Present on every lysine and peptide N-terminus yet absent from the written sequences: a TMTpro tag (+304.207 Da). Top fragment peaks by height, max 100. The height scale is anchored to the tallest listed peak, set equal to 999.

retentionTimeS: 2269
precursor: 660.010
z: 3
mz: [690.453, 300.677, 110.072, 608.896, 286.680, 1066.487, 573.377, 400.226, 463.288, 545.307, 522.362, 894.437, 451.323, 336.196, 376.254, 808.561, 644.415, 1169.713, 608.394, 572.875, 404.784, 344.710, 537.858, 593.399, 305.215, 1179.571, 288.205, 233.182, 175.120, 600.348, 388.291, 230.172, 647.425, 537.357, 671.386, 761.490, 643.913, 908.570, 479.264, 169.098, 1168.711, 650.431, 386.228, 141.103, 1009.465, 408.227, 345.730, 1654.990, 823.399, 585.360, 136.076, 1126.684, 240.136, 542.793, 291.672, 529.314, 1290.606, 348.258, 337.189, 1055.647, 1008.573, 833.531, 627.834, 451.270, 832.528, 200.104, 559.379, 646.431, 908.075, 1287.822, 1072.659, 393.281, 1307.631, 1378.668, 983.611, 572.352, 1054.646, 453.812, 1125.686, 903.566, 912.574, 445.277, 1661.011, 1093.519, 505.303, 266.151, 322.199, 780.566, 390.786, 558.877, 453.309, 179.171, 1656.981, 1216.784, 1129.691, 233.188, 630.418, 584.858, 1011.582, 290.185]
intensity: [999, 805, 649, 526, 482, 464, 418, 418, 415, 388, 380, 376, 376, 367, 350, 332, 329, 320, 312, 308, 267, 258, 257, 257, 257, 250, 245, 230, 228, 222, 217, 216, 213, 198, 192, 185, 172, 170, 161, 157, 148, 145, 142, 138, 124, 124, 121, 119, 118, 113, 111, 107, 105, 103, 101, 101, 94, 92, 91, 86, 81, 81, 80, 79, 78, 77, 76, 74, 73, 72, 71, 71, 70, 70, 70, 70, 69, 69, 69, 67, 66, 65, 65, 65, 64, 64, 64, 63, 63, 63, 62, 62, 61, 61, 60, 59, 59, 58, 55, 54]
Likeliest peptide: ASHAQLGDAYDQEIR - almost certain
Modifications: only the fixed ones | Bonds covered: 12 of 14 | Protein match: Neurofilament medium polypeptide (Nefm, P08553) | Location: 139-153 | Organism: Mus musculus | Measured neutral mass: 1977.008 Da | Termini: one end was not made by the enzyme | Stretches of unproven order: Y10-D11, Q12-E13
Peak assignments: y1 (175.120); y2 (288.205); y4 (545.307); y6 (823.399); y7 (894.437); y8 (1009.465); y9 (1066.487); y10 (1179.571); y11 (1307.631); y12 (1378.668); b1 (376.254); b2 (463.288); b3 (600.348); b3^2 (300.677); b4 (671.386); b4^2 (336.196); b5^2 (400.226); b8^2 (542.793); y11-NH3 (1290.606); b2-H2O (445.277); b3-H2O^2 (291.672); a1 (348.258); a3 (572.352); imm. H (110.072); imm. Y (136.076); intact tag (305.215)

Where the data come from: The biological source of the sample is Mus musculus. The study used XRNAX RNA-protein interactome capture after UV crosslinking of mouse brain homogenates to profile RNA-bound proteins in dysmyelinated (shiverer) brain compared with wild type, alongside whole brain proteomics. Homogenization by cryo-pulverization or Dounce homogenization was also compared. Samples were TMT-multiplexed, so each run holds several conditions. Sample details: material: whole brain. For digestion, trypsin was used. Fragmentation by HCD; spectra measured on Q Exactive HF-X.